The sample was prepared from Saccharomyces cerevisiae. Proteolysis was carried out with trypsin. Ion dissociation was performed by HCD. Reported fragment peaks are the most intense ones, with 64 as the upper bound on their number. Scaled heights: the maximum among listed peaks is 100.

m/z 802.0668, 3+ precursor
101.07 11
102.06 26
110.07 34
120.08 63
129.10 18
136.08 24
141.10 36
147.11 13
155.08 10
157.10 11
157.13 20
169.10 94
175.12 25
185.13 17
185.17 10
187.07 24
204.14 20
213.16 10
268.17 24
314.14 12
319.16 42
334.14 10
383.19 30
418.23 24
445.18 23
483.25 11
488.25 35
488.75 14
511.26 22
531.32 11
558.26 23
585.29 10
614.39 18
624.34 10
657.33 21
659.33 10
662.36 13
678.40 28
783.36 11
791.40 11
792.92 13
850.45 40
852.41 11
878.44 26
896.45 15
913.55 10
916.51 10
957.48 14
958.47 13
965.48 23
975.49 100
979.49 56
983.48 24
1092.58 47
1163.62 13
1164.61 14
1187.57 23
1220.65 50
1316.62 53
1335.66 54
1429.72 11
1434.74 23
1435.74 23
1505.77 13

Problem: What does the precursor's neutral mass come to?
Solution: It comes to 2403.179 Da, via (m/z − 1.00728) × 3.

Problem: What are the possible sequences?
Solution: {"IATGTHSDLSFGELPSEMIVN(deam)GK": "99%"}

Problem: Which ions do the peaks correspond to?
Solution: y1 at 147.11 | y2 at 204.14 | y3 at 319.16 | y4 at 418.23 | y5 at 531.32 | y6 at 662.36 | y7 at 791.40 | y8 at 878.44 | y9 at 975.49 | y9 2+ at 488.25 | b2 at 185.13 | b8 at 783.36 | b9 at 896.45 | b10 at 983.48 | b12 at 1187.57 | b13 at 1316.62 | b14 at 1429.72 | y1-H2O at 129.10 | y9-H2O at 957.48 | y9-NH3 at 958.47 | b3-H2O at 268.17 | b10-H2O at 965.48 | b12-H2O 2+ at 585.29 | a2 at 157.13 | internal IV-CO at 185.17 | internal GE at 187.07 | internal IV at 213.16 | internal PSE at 314.14 | internal FGE at 334.14 | internal PSEM at 445.18 | internal PSEMI at 558.26 | internal PSEMIV at 657.33 | immonium E at 102.06 | immonium H at 110.07 | immonium F at 120.08

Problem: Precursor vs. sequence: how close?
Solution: With a calculated m/z of 802.0615, the error comes to +6.6 ppm.